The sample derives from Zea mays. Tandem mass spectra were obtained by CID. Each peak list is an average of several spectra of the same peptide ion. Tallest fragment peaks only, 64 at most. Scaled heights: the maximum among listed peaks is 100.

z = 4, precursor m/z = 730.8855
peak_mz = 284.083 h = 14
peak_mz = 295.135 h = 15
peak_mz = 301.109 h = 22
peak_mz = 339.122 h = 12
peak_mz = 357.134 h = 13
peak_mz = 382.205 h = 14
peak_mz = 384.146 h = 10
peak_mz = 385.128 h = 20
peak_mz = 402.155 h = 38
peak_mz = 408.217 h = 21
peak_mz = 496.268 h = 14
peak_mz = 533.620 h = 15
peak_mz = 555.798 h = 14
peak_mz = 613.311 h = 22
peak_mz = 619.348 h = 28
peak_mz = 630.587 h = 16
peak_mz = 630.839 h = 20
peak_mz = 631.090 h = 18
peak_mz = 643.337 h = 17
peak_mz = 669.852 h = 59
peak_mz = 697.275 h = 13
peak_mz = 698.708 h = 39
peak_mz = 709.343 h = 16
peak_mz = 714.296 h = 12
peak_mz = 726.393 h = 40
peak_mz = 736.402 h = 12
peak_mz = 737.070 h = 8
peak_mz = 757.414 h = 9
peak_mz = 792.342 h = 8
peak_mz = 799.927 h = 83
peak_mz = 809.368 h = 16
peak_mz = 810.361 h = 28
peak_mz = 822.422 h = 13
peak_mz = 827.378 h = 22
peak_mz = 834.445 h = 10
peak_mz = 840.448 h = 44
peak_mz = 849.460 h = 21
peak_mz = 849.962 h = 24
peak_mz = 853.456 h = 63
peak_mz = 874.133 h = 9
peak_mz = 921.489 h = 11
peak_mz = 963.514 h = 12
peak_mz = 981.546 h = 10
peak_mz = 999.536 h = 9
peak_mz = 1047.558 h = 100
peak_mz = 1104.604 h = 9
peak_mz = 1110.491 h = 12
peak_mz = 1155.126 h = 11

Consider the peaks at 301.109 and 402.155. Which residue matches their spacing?
With a residue mass of 101.048, threonine (T) matches the gap of 101.046.

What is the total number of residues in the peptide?
The peptide is 26 residues long.

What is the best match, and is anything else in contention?
GNETPNTIPADLVFIIDEKPHPVFTR
Confidence: 0.99
Alternatives: none close

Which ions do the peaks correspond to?
y18^2 1047.558, y13^2 799.927, y7 853.456, y11^2 669.852, y22^3 840.448, y12^2 726.393, y18^3 698.708, b4 402.155, y5 619.348, y14^2+i 849.962, y10^2 613.311, b8 827.378, b3 301.109, y14^2 849.460, b4-17 385.128, int(PADLVF) 643.337, b8-18 809.368, y13^3 533.620, int(PADLV) 496.268, y9^2 555.798, b3-17 284.083, b7-17 697.275, b7 714.296, y19^3 736.402, y16^2 963.514, b11 1110.491, b4-18 384.146, y8 981.546, y23^3 874.133